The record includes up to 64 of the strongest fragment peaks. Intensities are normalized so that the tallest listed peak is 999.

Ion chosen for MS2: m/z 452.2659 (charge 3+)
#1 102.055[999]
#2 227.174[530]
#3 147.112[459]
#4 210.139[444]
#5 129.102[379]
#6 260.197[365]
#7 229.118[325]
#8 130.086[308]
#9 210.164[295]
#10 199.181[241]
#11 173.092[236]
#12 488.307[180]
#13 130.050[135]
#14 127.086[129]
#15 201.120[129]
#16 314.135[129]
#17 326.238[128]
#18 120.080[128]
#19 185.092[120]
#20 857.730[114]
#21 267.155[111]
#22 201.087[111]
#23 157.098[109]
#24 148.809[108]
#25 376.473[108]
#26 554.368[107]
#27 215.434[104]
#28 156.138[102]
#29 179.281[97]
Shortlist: {"ILVPSEEVVEIK": "90%"}
Error: +0.2 ppm
Explained intensity: 53%
Bond coverage: 4 of 11
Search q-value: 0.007
Protein: Transcription termination/antitermination protein NusG (nusG, Q0K601)
Protein's organism: Cupriavidus necator
Measured neutral mass: 1353.776 Da
Order not fixed by the main ion series: V3-V8, V9-E10
Interpreted peaks: 102.055: immonium E; 227.174: b2; 147.112: y1; 129.102: y1-H2O; 260.197: y2; 130.086: y1-NH3; 199.181: a2; 488.307: y4; 314.135: int. PSE

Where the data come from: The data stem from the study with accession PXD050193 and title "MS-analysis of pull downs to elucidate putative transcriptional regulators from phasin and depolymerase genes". Sampled organism(s): Cupriavidus necator H16. The sample: strain: Re2058/pCB113 (derived from H16); material: promoter pull-down eluate from crude protein extract; medium: mineral salts medium with canola oil and urea; treatment: promoter DNA pull-down. The digesting enzyme was trypsin. Instrument of acquisition: Q Exactive HF. These are deconvoluted peaks, so an ion of higher charge, the precursor included, can appear at its 1+ m/z.